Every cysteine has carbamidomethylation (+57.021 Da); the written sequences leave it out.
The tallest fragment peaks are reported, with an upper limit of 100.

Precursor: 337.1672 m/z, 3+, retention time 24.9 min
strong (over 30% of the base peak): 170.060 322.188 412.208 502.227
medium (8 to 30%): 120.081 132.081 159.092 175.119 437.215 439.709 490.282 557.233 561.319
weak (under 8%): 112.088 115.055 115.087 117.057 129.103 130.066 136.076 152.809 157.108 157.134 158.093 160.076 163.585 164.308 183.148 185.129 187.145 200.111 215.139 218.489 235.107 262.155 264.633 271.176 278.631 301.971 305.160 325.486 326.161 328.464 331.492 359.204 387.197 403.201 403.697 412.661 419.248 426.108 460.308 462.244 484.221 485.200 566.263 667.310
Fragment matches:
y1	175.12
y2	322.19
y3	437.22
y4	566.26
y5	667.31
y6++	412.21
y1-H2O	157.11
y1-NH3	158.09
y2-NH3	305.16
y6-H2O++	403.20
y6-NH3++	403.70
b2-NH3	326.16
b2-NH3++	163.59
b4-NH3++	278.63
parent-NH3+++	331.49
internal RTE	387.20
internal RTED	502.23
immonium R-NH3	112.09
immonium F	120.08
immonium W	159.09
Peptide candidates:
#1 WRTEDFR [0.99]
Modifications: none
Molecular formula: C45H64N14O13
Calculated monoisotopic mass: 1008.4777 Da
Precursor mass error: +2.0 ppm
Protein match: U2 snRNP-associated SURP motif-containing protein (U2SURP, O15042)
Species: Homo sapiens

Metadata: Organism of origin: Homo sapiens. The enzyme used for digestion was trypsin. Precursor fragmentation: HCD.